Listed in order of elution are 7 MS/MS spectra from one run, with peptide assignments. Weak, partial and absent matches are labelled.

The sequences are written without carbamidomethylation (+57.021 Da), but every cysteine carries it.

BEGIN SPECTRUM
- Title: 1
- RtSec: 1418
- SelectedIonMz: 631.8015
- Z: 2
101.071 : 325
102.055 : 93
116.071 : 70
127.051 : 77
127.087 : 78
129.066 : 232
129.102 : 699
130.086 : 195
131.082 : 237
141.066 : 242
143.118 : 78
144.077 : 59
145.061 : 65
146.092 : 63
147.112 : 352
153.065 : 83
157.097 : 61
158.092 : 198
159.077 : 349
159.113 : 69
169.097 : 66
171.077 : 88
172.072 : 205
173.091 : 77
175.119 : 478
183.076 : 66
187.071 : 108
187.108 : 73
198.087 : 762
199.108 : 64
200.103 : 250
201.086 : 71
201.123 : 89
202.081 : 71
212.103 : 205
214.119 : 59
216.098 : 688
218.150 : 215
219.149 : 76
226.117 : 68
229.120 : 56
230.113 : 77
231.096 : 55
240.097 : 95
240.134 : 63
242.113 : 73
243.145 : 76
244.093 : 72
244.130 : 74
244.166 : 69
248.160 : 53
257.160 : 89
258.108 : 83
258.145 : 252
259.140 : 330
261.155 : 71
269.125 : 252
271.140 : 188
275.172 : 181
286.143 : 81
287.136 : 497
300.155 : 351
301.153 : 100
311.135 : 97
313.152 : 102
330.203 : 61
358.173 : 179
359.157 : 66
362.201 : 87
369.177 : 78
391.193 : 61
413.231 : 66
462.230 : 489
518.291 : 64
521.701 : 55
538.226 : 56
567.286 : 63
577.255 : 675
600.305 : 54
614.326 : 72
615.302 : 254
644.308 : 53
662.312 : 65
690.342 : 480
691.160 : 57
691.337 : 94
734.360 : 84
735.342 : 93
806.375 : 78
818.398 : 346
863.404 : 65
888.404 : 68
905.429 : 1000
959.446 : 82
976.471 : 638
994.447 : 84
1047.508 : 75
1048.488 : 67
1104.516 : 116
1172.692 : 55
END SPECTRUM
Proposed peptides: {"ASGAASQLDASER": 0.99}
Chemical formula: C49H83N17O22
Error: -1.1 ppm
Share of listed intensity explained: 60%
Organism: Chlorella vulgaris
Precursor neutral mass: 1261.588 Da
Explained peaks:
101.071	imm(Q)
102.055	imm(E)
127.051	int. SG-H2O
129.066	int. GA
131.082	a2
141.066	b2-H2O
145.061	int. SG
158.092	y1-NH3
159.077	b2
175.119	y1
187.071	int. DA
198.087	b3-H2O
200.103	int. GAA
201.123	int. LD-CO
212.103	int. AAS-H2O
216.098	b3
229.120	int. LD
230.113	int. AAS
259.140	a4
269.125	b4-H2O
287.136	b4
300.155	int. LDA
358.173	b5
391.193	y3
462.230	y4
577.255	y5
690.342	y6
818.398	y7
888.404	y8-NH3
905.429	y8
959.446	b11
976.471	y9
1047.508	y10
1104.516	y11

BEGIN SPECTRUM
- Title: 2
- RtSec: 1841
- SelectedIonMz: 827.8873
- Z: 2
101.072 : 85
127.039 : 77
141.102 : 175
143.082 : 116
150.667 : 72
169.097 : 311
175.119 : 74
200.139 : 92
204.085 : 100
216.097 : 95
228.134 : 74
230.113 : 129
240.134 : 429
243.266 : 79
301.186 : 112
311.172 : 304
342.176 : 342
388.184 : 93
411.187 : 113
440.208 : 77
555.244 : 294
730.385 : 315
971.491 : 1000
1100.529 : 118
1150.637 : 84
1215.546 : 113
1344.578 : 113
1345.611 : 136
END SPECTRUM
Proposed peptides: {"PAAAEDEPGSPSAGGSVR": 0.90}
Chemical formula: C67H107N21O28
Error: +0.4 ppm
Share of listed intensity explained: 63%
Organism: Chlorella vulgaris
Precursor neutral mass: 1653.760 Da
Explained peaks:
141.102	a2
143.082	int. AA
169.097	b2
175.119	y1
216.097	int. SAG
240.134	b3
311.172	b4
555.244	b6
730.385	y8
971.491	y11
1100.529	y12

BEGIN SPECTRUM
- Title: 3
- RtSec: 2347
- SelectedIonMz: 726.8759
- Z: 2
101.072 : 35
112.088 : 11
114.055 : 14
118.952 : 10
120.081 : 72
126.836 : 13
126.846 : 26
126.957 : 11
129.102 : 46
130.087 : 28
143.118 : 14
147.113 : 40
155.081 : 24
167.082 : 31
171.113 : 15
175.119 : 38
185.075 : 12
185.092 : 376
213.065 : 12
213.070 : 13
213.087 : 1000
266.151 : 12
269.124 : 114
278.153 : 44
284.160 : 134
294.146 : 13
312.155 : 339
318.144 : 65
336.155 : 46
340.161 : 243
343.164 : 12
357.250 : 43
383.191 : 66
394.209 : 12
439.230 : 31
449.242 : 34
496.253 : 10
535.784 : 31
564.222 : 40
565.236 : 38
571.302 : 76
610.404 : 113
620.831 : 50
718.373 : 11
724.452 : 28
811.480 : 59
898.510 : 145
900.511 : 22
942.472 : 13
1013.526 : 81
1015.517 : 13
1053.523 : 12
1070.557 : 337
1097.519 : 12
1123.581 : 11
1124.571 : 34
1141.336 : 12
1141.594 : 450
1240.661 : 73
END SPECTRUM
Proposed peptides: {"(+26)-DAVAGDSSNPRPLK": 0.80, "anything else": 0.20}
Precursor neutral mass: 1451.737 Da
Explained peaks:
112.088	imm(R-NH3)
114.055	a1
129.102	y1-H2O
130.087	y1-NH3
143.118	int. AV-CO
147.113	y1
171.113	int. AV
185.092	a2
213.087	b2
284.160	a3
294.146	b3-H2O
312.155	b3
357.250	y3
383.191	b4
535.784	y10²⁺
571.302	y11²⁺
610.404	y5
620.831	y12²⁺
724.452	y6
811.480	y7
898.510	y8
1013.526	y9
1053.523	y10-NH3
1070.557	y10
1123.581	y11-H2O
1124.571	y11-NH3
1141.594	y11
1240.661	y12

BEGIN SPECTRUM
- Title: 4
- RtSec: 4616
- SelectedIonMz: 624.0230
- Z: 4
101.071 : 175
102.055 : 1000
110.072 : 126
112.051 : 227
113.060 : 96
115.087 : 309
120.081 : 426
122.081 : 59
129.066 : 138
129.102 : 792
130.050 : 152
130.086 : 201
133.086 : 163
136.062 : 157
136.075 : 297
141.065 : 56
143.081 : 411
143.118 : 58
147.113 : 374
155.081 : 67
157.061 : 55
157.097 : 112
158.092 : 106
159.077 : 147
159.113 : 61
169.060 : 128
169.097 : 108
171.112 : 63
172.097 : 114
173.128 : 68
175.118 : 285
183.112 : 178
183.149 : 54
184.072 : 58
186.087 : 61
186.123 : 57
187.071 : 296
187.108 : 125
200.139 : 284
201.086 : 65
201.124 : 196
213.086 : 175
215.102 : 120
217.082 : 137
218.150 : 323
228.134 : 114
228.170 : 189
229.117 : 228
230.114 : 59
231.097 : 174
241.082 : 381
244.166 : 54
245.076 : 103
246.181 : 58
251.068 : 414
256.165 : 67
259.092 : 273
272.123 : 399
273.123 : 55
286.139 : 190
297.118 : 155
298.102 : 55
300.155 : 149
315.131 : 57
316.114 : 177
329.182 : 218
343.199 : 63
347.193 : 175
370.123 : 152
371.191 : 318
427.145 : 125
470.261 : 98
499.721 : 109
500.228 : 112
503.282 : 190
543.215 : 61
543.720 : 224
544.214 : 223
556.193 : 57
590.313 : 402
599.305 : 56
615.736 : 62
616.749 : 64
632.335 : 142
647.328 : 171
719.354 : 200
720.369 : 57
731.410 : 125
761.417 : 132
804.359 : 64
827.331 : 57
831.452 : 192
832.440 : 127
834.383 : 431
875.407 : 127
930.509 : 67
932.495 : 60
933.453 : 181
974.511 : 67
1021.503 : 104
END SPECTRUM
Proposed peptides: {"AAEVVEEEEEEGEEVDESGVEAK via the M+1 peak": 0.99}
Chemical formula: C101H158N24O49
Share of listed intensity explained: 42%
Organism: Chlorella vulgaris
Precursor neutral mass: 2492.063 Da (M+1 peak)
Explained peaks:
102.055	imm(E)
115.087	a2
129.102	y1-H2O
130.086	y1-NH3
143.081	b2
147.113	y1
200.139	y2-H2O
201.124	y2-NH3
218.150	y2
272.123	b3
286.139	int. GVE
298.102	int. EEG-H2O
300.155	int. AEV
316.114	int. EEG
329.182	y3-H2O
343.199	a4
347.193	y3
371.191	b4
470.261	b5
503.282	y5
590.313	y6
599.305	b6
719.354	y7
834.383	y8
933.453	y9

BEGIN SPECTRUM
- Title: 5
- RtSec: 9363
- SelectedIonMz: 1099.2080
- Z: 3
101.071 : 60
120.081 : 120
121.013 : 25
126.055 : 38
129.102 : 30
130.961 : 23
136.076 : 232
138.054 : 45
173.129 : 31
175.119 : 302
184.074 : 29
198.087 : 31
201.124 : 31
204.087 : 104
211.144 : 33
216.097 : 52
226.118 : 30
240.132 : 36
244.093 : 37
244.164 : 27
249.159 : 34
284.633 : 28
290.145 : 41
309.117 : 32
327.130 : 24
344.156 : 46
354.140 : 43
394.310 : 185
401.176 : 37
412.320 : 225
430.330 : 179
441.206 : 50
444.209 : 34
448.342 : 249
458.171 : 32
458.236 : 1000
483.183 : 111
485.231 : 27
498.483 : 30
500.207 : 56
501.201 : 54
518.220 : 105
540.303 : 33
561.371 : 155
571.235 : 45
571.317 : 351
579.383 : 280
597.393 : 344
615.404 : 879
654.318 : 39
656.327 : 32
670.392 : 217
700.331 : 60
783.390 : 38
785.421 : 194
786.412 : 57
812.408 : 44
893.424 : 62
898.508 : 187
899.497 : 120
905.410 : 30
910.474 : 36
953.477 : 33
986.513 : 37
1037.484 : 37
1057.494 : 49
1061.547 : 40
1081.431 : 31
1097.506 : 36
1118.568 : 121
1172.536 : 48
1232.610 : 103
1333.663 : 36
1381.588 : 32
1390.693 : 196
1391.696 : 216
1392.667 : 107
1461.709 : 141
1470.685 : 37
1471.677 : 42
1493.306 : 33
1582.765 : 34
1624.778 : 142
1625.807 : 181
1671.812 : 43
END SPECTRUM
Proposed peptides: {"QSQSSPLSLEDQVASIYAGTNGYLDVLPADR via the M+1 peak": 0.95}
Chemical formula: C142H224N38O52
Share of listed intensity explained: 49%
Organism: Chlorella vulgaris
Precursor neutral mass: 3294.602 Da (M+1 peak)
Explained peaks:
101.071	a1
136.076	imm(Y)
173.129	int. LS-CO
175.119	y1
198.087	b2-H2O
201.124	int. LS
211.144	int. PL
216.097	b2
244.093	int. DQ
290.145	y2
327.130	b3-NH3
344.156	b3
441.206	y4-NH3
458.236	y4
500.207	b5-H2O
501.201	b5-NH3
518.220	b5
540.303	int. PLSLE
571.317	y5
670.392	y6
785.421	y7
898.508	y8
910.474	b9-H2O
1061.547	y9
1118.568	y10
1172.536	b11
1232.610	y11
1333.663	y12
1390.693	y13
1391.696	y13 M+1
1461.709	y14
1470.685	b14
1471.677	b14 M+1
1624.778	y15

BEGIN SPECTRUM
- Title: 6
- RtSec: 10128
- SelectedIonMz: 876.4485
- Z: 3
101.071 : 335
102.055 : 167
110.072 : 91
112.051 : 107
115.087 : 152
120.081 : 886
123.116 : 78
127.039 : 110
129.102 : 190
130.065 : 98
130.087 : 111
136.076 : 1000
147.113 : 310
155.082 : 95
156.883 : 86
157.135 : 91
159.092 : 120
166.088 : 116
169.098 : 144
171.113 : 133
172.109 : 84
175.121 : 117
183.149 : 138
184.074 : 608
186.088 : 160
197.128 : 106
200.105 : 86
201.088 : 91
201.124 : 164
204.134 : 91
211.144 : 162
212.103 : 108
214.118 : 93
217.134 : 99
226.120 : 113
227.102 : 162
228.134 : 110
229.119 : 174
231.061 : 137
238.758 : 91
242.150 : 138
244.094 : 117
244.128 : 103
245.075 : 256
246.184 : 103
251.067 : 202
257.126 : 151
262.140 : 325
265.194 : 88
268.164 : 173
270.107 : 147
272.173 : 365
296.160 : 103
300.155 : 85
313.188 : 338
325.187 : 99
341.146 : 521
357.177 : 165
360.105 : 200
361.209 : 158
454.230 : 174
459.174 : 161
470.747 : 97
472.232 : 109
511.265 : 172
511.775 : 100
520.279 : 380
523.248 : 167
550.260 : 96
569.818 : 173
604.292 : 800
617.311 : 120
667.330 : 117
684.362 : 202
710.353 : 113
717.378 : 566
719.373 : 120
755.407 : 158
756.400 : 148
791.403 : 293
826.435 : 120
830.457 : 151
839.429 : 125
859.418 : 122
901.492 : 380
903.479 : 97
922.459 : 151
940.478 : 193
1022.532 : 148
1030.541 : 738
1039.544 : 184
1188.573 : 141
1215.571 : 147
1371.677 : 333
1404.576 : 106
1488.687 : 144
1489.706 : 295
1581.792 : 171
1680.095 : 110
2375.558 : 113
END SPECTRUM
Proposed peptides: {"QALQSGVAANVVDDEVEAILNEVDK via the M+1 peak": 0.99}
Chemical formula: C111H184N30O43
Share of listed intensity explained: 39%
Organism: Chlorella vulgaris
Precursor neutral mass: 2626.324 Da (M+1 peak)
Explained peaks:
101.071	a1
102.055	imm(E)
129.102	y1-H2O
130.087	y1-NH3
147.113	y1
172.109	a2
200.105	b2
228.134	int. GVA
242.150	int. VAA
244.128	y2-H2O
257.126	int. AAN
262.140	y2
296.160	b3-NH3
300.155	int. VEA
313.188	b3
357.177	int. LNE
360.105	int. DDE
361.209	y3
459.174	int. VDDE
472.232	y4-H2O
604.292	y5
667.330	b7-NH3
684.362	b7
717.378	y6
755.407	b8
826.435	b9
830.457	y7
901.492	y8
922.459	b10-H2O
940.478	b10
1022.532	b11-NH3
1030.541	y9
1039.544	b11
1488.687	y13

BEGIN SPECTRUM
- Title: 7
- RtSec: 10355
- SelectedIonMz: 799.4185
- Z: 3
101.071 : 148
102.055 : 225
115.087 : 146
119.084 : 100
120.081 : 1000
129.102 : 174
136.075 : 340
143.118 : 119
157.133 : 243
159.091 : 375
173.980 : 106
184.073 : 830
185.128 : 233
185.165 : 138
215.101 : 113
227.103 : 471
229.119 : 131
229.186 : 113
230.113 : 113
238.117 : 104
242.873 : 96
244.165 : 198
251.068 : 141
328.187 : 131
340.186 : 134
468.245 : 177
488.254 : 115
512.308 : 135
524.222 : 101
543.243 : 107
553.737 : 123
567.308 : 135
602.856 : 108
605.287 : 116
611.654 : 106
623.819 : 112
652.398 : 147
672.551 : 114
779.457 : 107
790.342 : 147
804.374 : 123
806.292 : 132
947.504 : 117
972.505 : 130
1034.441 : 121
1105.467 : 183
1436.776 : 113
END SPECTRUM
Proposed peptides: {"ALVDLLPEIQVVADDPFNSDPK via the M+1 peak": 0.90}
Chemical formula: C108H171N25O36
Share of listed intensity explained: 36%
Organism: Chlorella vulgaris
Precursor neutral mass: 2395.234 Da (M+1 peak)
Explained peaks:
101.071	imm(Q)
102.055	imm(E)
120.081	imm(F)
129.102	y1-H2O
157.133	a2
185.128	b2
215.101	y4-NH3²⁺
244.165	y2
328.187	int. LVD
340.186	int. LPE
468.245	int. PEIQ
512.308	b5
543.243	y5-NH3
1034.441	y9

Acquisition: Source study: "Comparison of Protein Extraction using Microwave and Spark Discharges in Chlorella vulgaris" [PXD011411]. Taxonomy: Chlorella vulgaris. The study compares protein extraction from the green alga Chlorella vulgaris by classical microwave treatment and by a self-developed spark discharge (plasma), and looks at protein modifications to judge which method is gentler. Proteins were recovered from the supernatant and the pellet, processed either directly after treatment or after 2 h incubation on ice. The sample was digested using trypsin. Run on Q Exactive, fragmented with HCD.